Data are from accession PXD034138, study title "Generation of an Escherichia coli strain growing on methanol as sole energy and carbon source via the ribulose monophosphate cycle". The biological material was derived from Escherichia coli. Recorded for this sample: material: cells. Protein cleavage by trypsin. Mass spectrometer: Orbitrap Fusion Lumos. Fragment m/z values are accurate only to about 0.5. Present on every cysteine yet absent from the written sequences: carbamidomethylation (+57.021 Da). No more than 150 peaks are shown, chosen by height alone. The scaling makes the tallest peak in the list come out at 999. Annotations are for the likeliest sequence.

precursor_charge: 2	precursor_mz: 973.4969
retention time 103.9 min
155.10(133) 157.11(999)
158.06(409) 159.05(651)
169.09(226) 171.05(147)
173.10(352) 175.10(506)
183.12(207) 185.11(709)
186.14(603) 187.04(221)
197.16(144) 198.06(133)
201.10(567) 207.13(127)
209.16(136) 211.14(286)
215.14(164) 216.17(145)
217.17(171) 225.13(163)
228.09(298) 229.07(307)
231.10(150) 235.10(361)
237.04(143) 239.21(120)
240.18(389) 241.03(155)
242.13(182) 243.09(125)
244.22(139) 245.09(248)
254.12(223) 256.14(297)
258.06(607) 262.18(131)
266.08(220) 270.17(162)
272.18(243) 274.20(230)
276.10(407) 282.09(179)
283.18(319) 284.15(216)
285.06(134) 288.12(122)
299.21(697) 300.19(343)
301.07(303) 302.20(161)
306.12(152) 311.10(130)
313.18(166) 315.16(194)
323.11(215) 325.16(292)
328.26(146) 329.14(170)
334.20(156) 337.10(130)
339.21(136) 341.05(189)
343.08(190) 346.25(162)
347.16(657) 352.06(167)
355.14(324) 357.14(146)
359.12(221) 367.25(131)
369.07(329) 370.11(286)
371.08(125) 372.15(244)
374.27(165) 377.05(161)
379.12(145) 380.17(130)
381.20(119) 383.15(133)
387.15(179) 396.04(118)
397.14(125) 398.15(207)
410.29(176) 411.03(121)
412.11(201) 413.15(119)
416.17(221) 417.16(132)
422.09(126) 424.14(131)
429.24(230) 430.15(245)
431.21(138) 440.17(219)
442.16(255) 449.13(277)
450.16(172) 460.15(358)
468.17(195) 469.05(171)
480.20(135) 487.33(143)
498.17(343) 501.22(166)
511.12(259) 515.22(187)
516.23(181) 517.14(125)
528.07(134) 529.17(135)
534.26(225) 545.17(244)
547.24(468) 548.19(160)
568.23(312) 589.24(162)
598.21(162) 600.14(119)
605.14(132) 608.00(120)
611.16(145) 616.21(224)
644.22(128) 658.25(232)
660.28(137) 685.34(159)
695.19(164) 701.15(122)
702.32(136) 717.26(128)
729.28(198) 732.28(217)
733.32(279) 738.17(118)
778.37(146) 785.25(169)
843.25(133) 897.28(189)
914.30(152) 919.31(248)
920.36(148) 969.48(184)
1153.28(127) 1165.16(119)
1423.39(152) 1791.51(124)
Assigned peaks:
| m/z | ion |
|---|---|
| 276.10 | y2 +EK |
| 347.16 | y3 +A |
| 460.15 | y4 +L |
| 547.24 | y5 +S |
| 733.32 | y7 +SV |
| 919.31 | y8 +W |
| 185.11 | b2 +AL |
| 299.21 | b3 +N |
| 600.14 | b6 +ADD |
| 785.25 | b8 +GK |
| 914.30 | b9 +E |
| 329.14 | y3-H2O |
| 282.09 | b3-NH3 |
| 352.06 | b4-H2O |
| 468.17 | b5-NH3 |
| 157.11 | a2 |
| 159.05 | imm W |
| 548.19 | y5 13C |
| 920.36 | y8 13C |
Proposed peptide: ALNADDGKEIWSVSLAEK (prob. 0.99)
Intensity explained: 21%; Cleavages seen: 11 of 17; Precursor neutral mass: 1944.979 Da; Order not fixed by the main ion series: A1-L2, A4-D6, G7-K8, S12-V13, E17-K18